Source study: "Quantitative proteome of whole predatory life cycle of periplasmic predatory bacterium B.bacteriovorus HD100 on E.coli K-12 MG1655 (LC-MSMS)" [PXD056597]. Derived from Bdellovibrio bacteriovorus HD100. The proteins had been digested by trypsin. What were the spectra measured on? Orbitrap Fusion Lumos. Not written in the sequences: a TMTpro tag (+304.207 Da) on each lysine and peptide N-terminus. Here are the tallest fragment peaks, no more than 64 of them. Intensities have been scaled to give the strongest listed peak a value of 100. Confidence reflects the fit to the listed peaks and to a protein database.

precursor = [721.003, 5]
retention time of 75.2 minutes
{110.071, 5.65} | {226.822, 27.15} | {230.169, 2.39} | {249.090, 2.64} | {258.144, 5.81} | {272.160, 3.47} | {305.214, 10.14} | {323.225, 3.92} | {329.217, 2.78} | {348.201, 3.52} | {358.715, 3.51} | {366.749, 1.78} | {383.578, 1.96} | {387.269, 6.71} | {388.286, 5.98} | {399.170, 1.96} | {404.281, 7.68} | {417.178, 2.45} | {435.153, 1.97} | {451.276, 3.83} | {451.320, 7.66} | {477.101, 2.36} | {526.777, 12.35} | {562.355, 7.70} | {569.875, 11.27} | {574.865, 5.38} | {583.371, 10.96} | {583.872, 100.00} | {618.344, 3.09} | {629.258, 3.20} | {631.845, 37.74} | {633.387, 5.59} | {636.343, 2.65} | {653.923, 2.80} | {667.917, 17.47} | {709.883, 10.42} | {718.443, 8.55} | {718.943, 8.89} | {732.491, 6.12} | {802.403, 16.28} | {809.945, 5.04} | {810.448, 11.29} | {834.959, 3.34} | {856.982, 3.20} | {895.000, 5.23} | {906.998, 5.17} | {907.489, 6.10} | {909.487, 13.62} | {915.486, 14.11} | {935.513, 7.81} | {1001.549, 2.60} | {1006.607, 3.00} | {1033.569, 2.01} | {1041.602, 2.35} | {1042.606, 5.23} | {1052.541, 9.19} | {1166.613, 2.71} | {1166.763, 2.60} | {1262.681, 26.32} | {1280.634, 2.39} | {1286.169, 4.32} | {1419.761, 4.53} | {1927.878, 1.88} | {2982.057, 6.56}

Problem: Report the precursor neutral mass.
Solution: First m/z − 1.00728, then × 5: 3599.979 Da.

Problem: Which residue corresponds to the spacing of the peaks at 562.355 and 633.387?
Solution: The spacing of 71.032 matches alanine (A), whose residue mass is 71.037.

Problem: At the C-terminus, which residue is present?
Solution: R, that is, arginine.

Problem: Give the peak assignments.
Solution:
110.07	Imm-H
249.09	int TM[Oxidation]
258.14	int TVG
272.16	int TGL
305.21	whole tag
348.20	int PLH
387.27	y3
404.28	b1
417.18	int PATM[Oxidation]
435.15	int M[Oxidation]ETG
526.78	y9 2+
562.36	b3
574.87	b6-H2O 2+
583.87	b6 2+
631.85	y11 2+
633.39	b4
667.92	b8 2+
709.88	y13 2+
718.44	b9 2+
718.94	b9 2+ iso1
802.40	y7
809.95	y15 2+
895.00	y17 2+
907.00	b12 2+
915.49	y8
935.51	b13 2+
1033.57	b15-H2O 2+
1052.54	y9
1262.68	y11

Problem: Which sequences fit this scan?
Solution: VTGATKPATM[Oxidation]ETGLTVGVPLHINEGDVLR [near certain, 99%]

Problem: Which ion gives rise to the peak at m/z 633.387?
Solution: The annotation at m/z 633.387 is b4, which stands for the first 4 residues (VTGA), charge 1+.

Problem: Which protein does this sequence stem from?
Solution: Elongation factor P (efp, Q6MKB4), residues 145 to 173.

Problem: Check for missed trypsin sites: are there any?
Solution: It has none.

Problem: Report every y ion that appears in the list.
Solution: y3, y7, y8, y9, y11, y13, y15 and y17.